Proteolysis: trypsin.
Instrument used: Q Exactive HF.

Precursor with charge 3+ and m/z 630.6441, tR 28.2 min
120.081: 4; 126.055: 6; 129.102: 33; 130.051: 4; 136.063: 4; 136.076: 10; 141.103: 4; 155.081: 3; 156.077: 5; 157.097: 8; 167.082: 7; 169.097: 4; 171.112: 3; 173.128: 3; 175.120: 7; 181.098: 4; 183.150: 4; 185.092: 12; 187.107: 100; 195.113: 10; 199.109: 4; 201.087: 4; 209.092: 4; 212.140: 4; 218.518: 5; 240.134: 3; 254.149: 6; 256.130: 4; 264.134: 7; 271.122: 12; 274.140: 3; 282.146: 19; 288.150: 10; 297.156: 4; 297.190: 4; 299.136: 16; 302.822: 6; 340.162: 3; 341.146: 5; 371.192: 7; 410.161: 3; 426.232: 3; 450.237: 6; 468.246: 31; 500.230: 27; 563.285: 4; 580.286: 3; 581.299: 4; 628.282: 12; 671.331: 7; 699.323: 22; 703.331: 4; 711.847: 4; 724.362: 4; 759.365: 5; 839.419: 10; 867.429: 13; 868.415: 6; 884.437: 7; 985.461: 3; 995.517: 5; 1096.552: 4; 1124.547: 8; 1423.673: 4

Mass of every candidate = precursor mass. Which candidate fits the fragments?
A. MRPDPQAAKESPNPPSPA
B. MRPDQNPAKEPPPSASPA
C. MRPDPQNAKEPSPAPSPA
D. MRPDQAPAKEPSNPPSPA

Candidate D: MRPDQAPAKEPSNPPSPA. Compare the matched b and y ions: 10 for A, 5 for B, 5 for C and 12 for D.

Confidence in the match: 0.99
Annotation: y2 (187.107) | y3 (274.140) | y4 (371.192) | y5 (468.246) | b2 (288.150) | b4 (500.230) | b5 (628.282) | b6 (699.323) | b8 (867.429) | b9 (995.517) | b10 (1124.547) | b13^2+ (711.847) | y2-H2O (169.097) | y3-H2O (256.130) | y5-H2O (450.237) | b2-NH3 (271.122) | b2-NH3^2+ (136.063) | b13-NH3^2+ (703.331) | a6 (671.331) | a8 (839.419) | a10 (1096.552) | int. PS-CO (157.097) | int. PS-H2O (167.082) | int. PS (185.092) | int. PP (195.113) | int. APA (240.134) | int. PPS-H2O (264.134) | int. PPS (282.146) | int. QAP (297.156) | int. PAK (297.190) | int. PSN (299.136) | int. PDQ (341.146) | int. PAKE (426.232)